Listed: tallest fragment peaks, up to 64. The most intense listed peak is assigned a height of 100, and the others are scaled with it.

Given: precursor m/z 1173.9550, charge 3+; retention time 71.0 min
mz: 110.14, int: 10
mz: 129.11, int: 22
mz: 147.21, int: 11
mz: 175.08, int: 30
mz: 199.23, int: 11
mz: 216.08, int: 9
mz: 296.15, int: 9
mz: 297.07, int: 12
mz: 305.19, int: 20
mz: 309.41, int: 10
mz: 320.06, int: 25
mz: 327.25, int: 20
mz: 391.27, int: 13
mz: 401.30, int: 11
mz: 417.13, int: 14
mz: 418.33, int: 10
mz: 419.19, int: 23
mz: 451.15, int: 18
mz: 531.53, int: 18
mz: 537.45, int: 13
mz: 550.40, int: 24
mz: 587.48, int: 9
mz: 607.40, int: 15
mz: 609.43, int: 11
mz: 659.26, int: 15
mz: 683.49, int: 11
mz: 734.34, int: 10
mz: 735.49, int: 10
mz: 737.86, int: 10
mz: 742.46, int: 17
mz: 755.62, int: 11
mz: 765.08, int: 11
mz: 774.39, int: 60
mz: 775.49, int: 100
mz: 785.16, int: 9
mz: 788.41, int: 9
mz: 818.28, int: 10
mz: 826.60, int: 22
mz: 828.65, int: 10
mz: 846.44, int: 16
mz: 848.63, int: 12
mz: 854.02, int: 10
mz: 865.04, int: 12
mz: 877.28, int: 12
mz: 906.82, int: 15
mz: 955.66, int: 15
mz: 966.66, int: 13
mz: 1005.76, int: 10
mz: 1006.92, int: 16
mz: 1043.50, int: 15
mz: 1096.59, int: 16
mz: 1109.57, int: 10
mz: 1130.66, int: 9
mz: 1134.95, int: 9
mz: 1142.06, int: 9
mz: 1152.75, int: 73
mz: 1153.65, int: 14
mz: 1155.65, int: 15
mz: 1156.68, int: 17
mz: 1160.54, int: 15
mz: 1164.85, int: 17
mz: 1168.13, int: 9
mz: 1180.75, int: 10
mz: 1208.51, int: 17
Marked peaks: y1 at 147.21, y3 at 305.19, y4 at 418.33, y8 at 826.60, y11 at 1152.75, y13^2 at 683.49, y18^2 at 955.66, y22^2 at 1180.75, b3 at 320.06, b4 at 419.19, b8 at 846.44, b11 at 1160.54, b21^2 at 1134.95, y1-H2O at 129.11, y4-NH3 at 401.30, b10-H2O at 1043.50, b10^2 or y5 at 531.53, prec-H2O^3 at 1168.13, imm. H at 110.14, y11+i at 1153.65
Rank 1: GM[Oxidation]DVADKISQVPTHDVGPYQNVPTKPVVILSAK, probability 90%
Chemical formula: C156H255N41O49S
Theoretical neutral mass: 3518.8443 Da
Explained intensity: 34%
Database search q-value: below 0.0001

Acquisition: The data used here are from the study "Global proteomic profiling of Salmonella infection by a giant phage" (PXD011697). In terms of species, the sample is from Salmonella phage SPN3US. The sample: material: cells; medium: M9CA medium with glucose. Proteins were subjected to digestion with trypsin. Instrument: Orbitrap Fusion Lumos. MS2 resolution: low (0.5 m/z tolerance).